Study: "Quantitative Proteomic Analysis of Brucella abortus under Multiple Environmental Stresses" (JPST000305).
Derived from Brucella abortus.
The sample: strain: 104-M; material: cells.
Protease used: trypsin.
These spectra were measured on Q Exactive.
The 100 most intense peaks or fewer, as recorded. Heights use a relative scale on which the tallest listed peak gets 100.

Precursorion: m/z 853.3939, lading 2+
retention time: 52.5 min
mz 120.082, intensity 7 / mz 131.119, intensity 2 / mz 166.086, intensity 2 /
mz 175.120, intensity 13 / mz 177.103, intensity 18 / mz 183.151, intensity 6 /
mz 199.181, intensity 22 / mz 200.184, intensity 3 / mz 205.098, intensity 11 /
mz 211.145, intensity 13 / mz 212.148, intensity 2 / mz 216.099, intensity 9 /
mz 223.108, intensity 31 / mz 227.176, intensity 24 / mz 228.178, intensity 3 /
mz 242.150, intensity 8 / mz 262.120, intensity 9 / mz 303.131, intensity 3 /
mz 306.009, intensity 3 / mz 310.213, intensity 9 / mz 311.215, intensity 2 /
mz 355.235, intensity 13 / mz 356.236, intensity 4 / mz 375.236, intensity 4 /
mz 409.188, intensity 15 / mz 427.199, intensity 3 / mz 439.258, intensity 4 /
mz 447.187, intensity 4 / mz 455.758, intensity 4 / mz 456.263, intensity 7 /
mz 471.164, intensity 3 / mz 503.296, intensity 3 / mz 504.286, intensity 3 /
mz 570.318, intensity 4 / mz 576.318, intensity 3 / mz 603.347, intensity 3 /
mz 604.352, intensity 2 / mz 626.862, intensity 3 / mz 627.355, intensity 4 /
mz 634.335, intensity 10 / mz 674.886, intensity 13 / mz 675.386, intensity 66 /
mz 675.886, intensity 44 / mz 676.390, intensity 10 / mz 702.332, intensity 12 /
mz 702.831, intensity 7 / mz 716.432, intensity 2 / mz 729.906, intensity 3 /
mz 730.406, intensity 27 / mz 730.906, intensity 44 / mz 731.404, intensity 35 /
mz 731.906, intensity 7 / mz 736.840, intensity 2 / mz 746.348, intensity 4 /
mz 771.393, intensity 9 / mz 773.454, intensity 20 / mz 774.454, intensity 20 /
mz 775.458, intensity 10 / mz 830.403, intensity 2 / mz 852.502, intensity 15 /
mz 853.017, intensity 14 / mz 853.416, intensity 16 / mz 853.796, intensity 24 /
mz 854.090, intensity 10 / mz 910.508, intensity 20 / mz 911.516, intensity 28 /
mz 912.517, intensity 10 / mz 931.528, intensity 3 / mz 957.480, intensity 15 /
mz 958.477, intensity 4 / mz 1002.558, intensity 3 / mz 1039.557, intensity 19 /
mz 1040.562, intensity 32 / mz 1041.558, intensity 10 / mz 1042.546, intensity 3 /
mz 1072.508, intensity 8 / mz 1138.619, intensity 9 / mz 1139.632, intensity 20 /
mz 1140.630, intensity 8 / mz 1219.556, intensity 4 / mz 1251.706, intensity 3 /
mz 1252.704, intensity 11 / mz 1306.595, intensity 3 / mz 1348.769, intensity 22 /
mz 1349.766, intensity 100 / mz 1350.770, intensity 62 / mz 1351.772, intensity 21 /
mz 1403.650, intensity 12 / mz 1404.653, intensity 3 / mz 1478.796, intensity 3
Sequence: TNSPSFDWHMTNLR (prob. 0.90)
PTMs: none
Chemical formula: C74H108N22O23S
Calculated monoisotopic mass: 1704.7678 Da
Precursor mass error: +3.2 ppm
Intensity explained: 11%
Protein: Choloylglycine hydrolase family protein (BruAb1_1463, Q57C43)
Protein's organism: Brucella abortus
Observed mass: 1704.773 Da
Ion assignments: 120.082 imm. F, 175.120 y_1, 216.099 b_2, 303.131 b_3, 503.296 y_4, 634.335 y_5, 702.332 y_11++, 702.831 y_11++ 13C, 736.840 y_12-H2O++, 771.393 y_6, 957.480 y_7, 958.477 y_7 13C, 1072.508 y_8, 1219.556 y_9, 1306.595 y_10, 1403.650 y_11, 1404.653 y_11 13C